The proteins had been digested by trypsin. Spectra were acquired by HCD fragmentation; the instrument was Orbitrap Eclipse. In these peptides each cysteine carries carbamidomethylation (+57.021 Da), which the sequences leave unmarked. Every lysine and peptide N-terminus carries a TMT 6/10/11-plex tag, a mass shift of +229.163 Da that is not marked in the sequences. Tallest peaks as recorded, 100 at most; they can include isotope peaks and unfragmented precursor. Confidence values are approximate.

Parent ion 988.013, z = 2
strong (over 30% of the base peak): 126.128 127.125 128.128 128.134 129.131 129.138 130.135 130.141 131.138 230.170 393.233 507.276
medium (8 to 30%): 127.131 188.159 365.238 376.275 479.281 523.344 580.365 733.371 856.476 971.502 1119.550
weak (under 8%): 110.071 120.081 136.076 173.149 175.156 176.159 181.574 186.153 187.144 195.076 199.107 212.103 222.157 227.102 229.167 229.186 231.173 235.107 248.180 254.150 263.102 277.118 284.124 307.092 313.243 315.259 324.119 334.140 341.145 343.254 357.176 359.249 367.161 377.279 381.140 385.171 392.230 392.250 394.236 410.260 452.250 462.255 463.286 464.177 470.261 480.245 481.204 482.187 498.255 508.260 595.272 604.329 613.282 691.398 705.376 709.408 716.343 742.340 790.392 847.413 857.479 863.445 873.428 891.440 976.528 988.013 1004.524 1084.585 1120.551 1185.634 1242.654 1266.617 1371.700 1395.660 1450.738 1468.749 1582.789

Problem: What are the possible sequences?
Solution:
  YNPEGTIDFEGFK (confidence 0.99)

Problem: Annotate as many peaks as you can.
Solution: 230.17 -> whole tag | 130.14 -> tag reporter | 127.13 -> tag reporter | 126.13 -> tag reporter | 129.14 -> tag reporter | 507.28 -> b2 | 131.14 -> tag reporter | 128.13 -> tag reporter | 130.14 -> tag reporter | 129.13 -> tag reporter | 128.13 -> tag reporter | 393.23 -> b1 | 127.13 -> tag reporter | 365.24 -> a1 | 376.28 -> y1 | 580.37 -> y3 | 856.48 -> y5 | 479.28 -> a2 | 1119.55 -> b8 | 971.50 -> y6 | 523.34 -> y2 | 733.37 -> b4 | 891.44 -> b6 | 709.41 -> y4 | 705.38 -> a4 | 790.39 -> b5 | 1468.75 -> y11 | 1242.65 -> y9 | 863.45 -> a6 | 227.10 -> int. PE | 120.08 -> imm. F | 284.12 -> int. PEG | 613.28 -> int. PEGTID | 604.33 -> b3 | 385.17 -> int. PEGT | 1084.59 -> y7 | 199.11 -> int. PE-CO | 988.01 -> parent²⁺ | 691.40 -> y4-H2O | 231.17 -> whole tag M+1 | 341.15 -> int. NPE | 136.08 -> imm. Y | 873.43 -> b6-H2O | 1004.52 -> b7 | 235.11 -> int. DF-CO | 212.10 -> int. NP | 1395.66 -> b10 | 263.10 -> int. DF | 1185.63 -> y8 | 1371.70 -> y10 | 1582.79 -> y12 | 1266.62 -> b9 | 277.12 -> int. FE | 976.53 -> a7 | 857.48 -> y5 M+1 | 716.34 -> b4-NH3 | 377.28 -> y1 M+1 | 334.14 -> int. FEG | 394.24 -> b1 M+1 | 1120.55 -> b8 M+1 | 481.20 -> int. FEGF | 1450.74 -> y11-H2O | 359.25 -> y1-NH3 | 498.26 -> int. PEGTI

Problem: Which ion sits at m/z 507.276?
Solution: Ion b2 is the peak at m/z 507.276: the first 2 residues (YN), charge 1+.